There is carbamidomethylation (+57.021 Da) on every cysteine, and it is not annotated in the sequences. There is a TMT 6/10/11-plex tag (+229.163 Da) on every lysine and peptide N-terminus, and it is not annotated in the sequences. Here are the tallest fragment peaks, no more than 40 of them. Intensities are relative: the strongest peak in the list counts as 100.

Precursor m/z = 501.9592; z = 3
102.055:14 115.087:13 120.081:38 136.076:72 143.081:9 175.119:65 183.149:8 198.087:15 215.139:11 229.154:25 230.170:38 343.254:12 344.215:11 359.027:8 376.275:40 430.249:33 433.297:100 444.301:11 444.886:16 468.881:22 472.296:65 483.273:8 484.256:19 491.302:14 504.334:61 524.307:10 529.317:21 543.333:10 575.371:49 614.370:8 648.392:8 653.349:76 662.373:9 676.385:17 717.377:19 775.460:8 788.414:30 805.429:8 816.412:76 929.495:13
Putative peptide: FFEYLAAGK
Assignment confidence: very strong
Also possible: n/a
Mods: only the fixed ones
Chemical formula: C68[13C]8H112N12[15N]2O17
Calculated mass: 1502.8539 Da
Error: +1.2 ppm
Intensity explained: 59%
Cleavages seen: 7 of 8
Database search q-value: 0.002
Residues whose order the peaks leave open: F1-F2
Explained peaks:
imm(E)	102.055
AA-CO internal	115.087
imm(F)	120.081
imm(Y)	136.076
AA internal	143.081
intact tag	230.170
y1	376.275
y2	433.297
y3	504.334
b2	524.307
y4	575.371
b3	653.349
a4	788.414
b4	816.412
b5	929.495

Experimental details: The biological material was derived from Oceanidesulfovibrio marinus. Recorded for this sample: run type: fraction series; strain: CS1; material: cells. Digestion of the proteins employed trypsin. Note that the data were acquired on Q Exactive Plus with HCD fragmentation.